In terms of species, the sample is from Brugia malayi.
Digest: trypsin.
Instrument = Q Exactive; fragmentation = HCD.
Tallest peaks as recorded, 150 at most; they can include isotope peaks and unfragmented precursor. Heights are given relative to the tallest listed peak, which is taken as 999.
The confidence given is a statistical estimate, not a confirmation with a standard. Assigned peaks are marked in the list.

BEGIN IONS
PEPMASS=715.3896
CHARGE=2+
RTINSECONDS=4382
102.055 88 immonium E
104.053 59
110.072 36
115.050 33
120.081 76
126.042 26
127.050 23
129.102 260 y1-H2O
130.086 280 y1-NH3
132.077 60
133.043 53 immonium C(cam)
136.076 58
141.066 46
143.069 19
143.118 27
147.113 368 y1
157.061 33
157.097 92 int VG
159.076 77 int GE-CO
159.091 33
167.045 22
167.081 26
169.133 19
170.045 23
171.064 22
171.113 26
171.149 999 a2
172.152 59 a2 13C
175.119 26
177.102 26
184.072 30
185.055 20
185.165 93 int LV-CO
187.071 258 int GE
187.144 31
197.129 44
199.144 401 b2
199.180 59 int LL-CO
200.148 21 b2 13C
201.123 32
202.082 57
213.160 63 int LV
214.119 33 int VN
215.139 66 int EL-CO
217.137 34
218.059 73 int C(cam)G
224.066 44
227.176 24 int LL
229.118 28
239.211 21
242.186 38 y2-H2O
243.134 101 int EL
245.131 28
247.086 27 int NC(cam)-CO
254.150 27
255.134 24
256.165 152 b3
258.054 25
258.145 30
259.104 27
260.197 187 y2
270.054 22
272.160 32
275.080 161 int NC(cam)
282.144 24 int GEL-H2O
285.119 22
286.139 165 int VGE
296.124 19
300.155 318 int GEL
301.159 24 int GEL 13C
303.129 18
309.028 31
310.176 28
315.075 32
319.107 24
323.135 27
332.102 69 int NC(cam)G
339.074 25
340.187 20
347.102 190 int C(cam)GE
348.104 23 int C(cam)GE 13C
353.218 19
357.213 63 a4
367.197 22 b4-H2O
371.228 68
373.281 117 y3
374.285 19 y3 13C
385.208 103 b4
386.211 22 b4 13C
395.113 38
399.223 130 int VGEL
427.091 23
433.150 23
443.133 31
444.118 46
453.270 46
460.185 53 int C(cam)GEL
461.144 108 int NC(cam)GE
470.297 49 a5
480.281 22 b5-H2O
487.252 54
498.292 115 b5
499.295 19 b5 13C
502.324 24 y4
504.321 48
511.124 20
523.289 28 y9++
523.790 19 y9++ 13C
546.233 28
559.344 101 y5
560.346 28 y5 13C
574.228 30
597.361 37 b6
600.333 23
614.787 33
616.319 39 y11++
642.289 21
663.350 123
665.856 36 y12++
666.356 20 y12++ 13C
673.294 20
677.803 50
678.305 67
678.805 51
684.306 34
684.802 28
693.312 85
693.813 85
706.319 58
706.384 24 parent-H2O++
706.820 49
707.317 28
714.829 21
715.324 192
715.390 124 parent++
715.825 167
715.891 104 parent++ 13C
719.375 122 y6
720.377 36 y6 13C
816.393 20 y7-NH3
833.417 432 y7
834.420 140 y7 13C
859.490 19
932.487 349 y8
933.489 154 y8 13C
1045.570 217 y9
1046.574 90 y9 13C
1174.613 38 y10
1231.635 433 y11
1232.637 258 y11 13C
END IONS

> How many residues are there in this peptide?
Peptide length = 13 residues.

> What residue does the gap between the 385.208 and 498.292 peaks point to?
Subtraction gives 113.084, which matches the residue mass of leucine or isoleucine (L/I) (113.084).

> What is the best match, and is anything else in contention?
VVGELVNC(cam)GELLK (high)

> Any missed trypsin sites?
No missed sites.